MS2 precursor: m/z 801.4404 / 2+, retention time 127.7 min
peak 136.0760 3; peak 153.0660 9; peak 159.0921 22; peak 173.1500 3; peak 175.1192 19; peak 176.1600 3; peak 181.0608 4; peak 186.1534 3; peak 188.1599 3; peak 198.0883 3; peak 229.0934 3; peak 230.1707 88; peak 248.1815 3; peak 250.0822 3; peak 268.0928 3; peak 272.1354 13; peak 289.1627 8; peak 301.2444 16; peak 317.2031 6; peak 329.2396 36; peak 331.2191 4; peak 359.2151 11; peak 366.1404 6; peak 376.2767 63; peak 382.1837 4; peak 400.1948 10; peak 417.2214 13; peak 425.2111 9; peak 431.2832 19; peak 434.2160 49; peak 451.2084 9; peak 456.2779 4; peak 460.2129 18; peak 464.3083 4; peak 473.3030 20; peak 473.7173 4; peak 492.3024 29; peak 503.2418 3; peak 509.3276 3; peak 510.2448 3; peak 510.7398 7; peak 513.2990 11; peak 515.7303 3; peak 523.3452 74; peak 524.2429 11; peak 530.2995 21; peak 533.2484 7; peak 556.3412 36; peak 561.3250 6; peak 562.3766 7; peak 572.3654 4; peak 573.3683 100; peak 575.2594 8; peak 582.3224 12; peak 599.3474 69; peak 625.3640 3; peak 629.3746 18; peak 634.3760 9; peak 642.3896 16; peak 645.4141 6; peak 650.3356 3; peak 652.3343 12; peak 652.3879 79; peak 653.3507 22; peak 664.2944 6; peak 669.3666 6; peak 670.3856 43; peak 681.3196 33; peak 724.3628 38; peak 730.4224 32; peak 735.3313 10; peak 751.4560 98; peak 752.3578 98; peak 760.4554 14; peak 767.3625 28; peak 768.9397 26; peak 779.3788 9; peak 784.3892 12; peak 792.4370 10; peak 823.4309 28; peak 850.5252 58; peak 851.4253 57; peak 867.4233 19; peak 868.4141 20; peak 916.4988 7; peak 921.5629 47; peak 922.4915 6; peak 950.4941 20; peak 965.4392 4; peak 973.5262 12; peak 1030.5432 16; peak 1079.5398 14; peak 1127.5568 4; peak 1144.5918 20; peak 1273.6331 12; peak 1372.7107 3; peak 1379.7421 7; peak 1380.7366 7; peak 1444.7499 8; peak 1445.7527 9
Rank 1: (tmt)-SRGC(triox)AVVEFK(tmt) - strong
Molecular formula: C63[13C]8H118N16[15N]2O21S; Calculated mass: 1600.8649 Da; Error: +0.9 ppm; Matched intensity: 45%; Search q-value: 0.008; Source protein: Heterogeneous nuclear ribonucleoprotein M (HNRNPM, P52272); Residues: 111-120; Protein's organism: Homo sapiens; Order taken from the database: G3-C4
Fragment matches: 230.1707 intact tag | 317.2031 b1 | 376.2767 y1 | 456.2779 b2-NH3 | 473.3030 b2 | 513.2990 b3-NH3 | 523.3452 y2 | 634.3760 y3-H2O | 652.3879 y3 | 664.2944 b4-NH3 | 681.3196 b4 | 724.3628 a5 | 735.3313 b5-NH3 | 751.4560 y4 | 752.3578 b5 | 792.4370 prec-H2O²⁺ | 823.4309 a6 | 850.5252 y5 | 851.4253 b6 | 921.5629 y6 | 950.4941 b7 | 1079.5398 b8

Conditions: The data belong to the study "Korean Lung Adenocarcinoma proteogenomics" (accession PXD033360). Source species: Homo sapiens. Experimental condition: material: lung tissue; clinical group: never-smoker lung adenocarcinoma without EGFR or ALK alteration; extract: tryptic peptides, high-pH reversed-phase fraction, global proteome; fraction: 16. The digestion used trypsin. Instrument = Q Exactive; fragmentation = HCD.